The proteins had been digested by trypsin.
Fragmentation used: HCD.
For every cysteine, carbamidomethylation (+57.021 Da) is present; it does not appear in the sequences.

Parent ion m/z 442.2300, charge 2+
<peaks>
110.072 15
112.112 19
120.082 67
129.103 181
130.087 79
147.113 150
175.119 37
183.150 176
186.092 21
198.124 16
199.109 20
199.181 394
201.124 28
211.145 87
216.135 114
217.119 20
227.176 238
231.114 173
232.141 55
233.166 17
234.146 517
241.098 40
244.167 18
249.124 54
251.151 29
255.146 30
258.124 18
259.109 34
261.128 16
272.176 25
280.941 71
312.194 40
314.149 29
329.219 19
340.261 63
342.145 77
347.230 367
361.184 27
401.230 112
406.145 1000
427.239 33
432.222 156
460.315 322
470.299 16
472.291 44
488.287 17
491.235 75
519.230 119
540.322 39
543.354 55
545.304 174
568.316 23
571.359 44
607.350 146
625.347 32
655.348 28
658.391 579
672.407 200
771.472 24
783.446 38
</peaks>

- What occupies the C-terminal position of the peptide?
  Lysine, i.e. K.

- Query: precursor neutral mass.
  Using (m/z − 1.00728) × 2, the mass is 882.445 Da.

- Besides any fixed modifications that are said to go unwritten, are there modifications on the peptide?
  Yes. On the peptide: oxidation on M3.

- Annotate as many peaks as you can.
  imm F = 120.08 | y1-H2O = 129.10 | y1-NH3 = 130.09 | y1 = 147.11 | internal-LL-CO = 199.18 | internal-LS = 201.12 | y2-H2O = 216.14 | y2-NH3 = 217.12 | internal-LL = 227.18 | y2 = 234.15 | a2 = 249.12 | b2-H2O = 259.11 | internal-M[Oxidation]L = 261.13 | y3-H2O = 329.22 | y3 = 347.23 | b3-H2O = 406.15 | y4 = 460.32 | b4-H2O = 519.23 | y5-CH4SO = 543.35 | y5 = 607.35

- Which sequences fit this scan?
  1. EFM[Oxidation]LLSK (probable)

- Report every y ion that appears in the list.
  y1, y2, y3, y4 and y5.

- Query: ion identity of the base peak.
  m/z 406.145 is due to b3-H2O, that is, the first 3 residues (EFM), charge 1+ after loss of water.

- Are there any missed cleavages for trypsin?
  No missed cleavages.